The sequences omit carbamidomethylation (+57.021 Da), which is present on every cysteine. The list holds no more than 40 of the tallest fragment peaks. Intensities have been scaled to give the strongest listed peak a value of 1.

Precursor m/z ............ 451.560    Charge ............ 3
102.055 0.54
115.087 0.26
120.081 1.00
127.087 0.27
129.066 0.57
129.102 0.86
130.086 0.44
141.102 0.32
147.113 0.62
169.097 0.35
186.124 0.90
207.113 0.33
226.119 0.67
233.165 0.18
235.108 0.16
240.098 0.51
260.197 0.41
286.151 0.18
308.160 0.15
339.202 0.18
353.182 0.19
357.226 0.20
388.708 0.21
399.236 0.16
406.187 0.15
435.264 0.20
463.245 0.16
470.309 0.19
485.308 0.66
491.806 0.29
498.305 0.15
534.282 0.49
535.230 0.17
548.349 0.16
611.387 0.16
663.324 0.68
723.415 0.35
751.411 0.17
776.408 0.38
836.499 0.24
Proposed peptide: NVESFLEACRK, firm, 99%
Modifications: only the fixed ones
Formula: C57H93N17O19S
Calculated mass: 1351.6554 Da
Explained intensity: 44%
Peak annotations: imm. E (102.055), imm. F (120.081), y1-H2O (129.102), y1-NH3 (130.086), y1 (147.113), a2 (186.124), y6^2 (388.708), y3 (463.245), y4 (534.282), y5 (663.324), y6 (776.408)

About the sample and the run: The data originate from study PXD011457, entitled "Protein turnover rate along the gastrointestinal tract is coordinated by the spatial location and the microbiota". The sample is from Mus musculus. Sample details: fraction: SAX fraction pH 11. Protease for the digest: trypsin. Note that fragmentation was by HCD.